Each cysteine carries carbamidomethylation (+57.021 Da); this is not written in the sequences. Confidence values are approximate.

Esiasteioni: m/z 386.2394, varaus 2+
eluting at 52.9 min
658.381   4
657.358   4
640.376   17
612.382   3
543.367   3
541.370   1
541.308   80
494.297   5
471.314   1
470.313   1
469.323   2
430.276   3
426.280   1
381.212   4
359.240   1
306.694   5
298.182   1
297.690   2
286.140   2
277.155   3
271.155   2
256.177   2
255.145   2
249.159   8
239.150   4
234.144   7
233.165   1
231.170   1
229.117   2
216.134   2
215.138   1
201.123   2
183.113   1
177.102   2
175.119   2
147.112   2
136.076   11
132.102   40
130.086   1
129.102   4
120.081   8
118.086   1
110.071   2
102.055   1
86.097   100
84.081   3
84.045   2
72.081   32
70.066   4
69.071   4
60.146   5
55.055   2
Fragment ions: 132.10 = y1; 231.17 = y2; 256.18 = b2; 426.28 = b4; 541.31 = b5; 271.16 = b5++; 640.38 = b6; 239.15 = b2-NH3; 612.38 = a6; 286.14 = internal-LGD; 72.08 = V immonium; 86.10 = L/I immonium
Suggested sequence: VRLGDVI
Chance of being right: 80%
Observed mass: 770.464 Da

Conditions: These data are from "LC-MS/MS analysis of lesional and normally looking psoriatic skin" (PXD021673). The sample under study is from Homo sapiens. Recorded for this sample: material: healthy skin; clinical group: healthy volunteer. The proteins were cleaved with trypsin. For these measurements the instrument was Q Exactive and fragmentation was done by HCD.